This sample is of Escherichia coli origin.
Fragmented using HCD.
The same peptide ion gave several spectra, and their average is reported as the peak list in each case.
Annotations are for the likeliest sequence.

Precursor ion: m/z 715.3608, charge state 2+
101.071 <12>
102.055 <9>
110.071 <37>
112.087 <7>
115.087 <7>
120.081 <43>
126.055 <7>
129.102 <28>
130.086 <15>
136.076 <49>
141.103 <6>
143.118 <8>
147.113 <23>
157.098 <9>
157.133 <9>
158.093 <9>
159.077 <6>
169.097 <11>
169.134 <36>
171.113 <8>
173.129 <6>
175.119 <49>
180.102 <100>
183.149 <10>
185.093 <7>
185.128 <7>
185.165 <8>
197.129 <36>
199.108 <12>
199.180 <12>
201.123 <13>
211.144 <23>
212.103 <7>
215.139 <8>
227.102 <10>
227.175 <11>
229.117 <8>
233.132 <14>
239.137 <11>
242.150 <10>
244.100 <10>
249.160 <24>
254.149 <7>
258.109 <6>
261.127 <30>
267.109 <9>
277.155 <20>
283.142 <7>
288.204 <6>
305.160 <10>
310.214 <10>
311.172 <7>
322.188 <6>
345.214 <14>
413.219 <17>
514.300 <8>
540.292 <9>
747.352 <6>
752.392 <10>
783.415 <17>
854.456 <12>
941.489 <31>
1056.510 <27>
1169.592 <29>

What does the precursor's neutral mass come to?
1428.707 Da, obtained as 2 × (m/z − 1.00728).

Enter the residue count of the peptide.
13 residues long.

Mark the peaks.
y_1 175.119; y_2 322.188; y_4 540.292; y_7 783.415; y_8 854.456; y_9 941.489; y_10 1056.510; y_11 1169.592; b_2 261.127; y_1-NH3 158.093; y_2-NH3 305.160; b_2-CH4SO 197.129; b_3-CH4SO 310.214; a_2 233.132; R-NH3 immonium 112.087; F immonium 120.081

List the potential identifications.
LM[Oxidation]LDSAGSVAFFR
Assignment confidence: 99%
Runners-up: none in contention

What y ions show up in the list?
y1, y2, y4, y7, y8, y9, y10 and y11.

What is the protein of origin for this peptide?
Cardiolipin synthase A (clsA, P0A6H8), residues 177 to 189.

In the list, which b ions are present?
b2.